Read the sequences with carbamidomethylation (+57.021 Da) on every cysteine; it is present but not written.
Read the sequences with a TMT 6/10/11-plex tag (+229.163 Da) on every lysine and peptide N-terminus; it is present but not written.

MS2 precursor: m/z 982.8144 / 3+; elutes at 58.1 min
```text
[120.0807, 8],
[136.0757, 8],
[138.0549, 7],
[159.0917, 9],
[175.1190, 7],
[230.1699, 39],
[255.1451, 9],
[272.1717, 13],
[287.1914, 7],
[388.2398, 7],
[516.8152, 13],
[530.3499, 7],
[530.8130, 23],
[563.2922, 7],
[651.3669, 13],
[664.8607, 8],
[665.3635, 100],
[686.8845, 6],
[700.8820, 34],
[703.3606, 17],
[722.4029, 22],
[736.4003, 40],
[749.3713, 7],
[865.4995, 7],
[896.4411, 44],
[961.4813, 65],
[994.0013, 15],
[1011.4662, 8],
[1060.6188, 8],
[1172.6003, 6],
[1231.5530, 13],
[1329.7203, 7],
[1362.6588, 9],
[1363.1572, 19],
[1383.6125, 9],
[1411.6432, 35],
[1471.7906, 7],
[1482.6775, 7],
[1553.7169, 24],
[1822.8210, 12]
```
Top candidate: GTWEKPGDAAPM[+15.9949]GYDFWYQPR, high
Modified residues: oxidation on M12; Theoretical neutral mass: 2945.4212 Da; Precursor mass error: +0.0 ppm; Explained intensity: 80%; Backbone bonds with an ion: 14 of 20; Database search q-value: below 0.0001; From protein: Methanethiol oxidase (Selenbp1, P17563); Species: Mus musculus; Precursor neutral mass: 2945.421 Da; Residues whose order the peaks leave open: W3-E4, P6-D8, P11-M12, G13-Y14, Y18-Q19
Marked peaks: 175.1190 -> y1+ | 272.1717 -> y2+ | 563.2922 -> y4+ | 749.3713 -> y5+ | 896.4411 -> y6+ | 1011.4662 -> y7+ | 1231.5530 -> y9+ | 287.1914 -> b1+ | 388.2398 -> b2+ | 703.3606 -> b4+ | 1060.6188 -> b5+ | 530.8130 -> b5++ | 1329.7203 -> b8+ | 665.3635 -> b8++ | 700.8820 -> b9++ | 1471.7906 -> b10+ | 736.4003 -> b10++ | 255.1451 -> y2-NH3+ | 1411.6432 -> y11-CH4SO+ | 1482.6775 -> y12-CH4SO+ | 1553.7169 -> y13-CH4SO+ | 1822.8210 -> y16-CH4SO+ | 961.4813 -> precursor-CH4SO+++ | 120.0807 -> immonium F | 136.0757 -> immonium Y | 159.0917 -> immonium W | 230.1699 -> tag ion

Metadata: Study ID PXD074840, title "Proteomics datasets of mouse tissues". The material is from Mus musculus. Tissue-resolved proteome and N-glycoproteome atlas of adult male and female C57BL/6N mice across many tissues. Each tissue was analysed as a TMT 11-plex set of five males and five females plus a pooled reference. Conditions of this sample: strain: C57BL/6N; sex: male and female mixed in TMT set. Enzymatic digestion was performed using trypsin. Acquisition details: instrument Orbitrap Exploris 240, fragmentation HCD.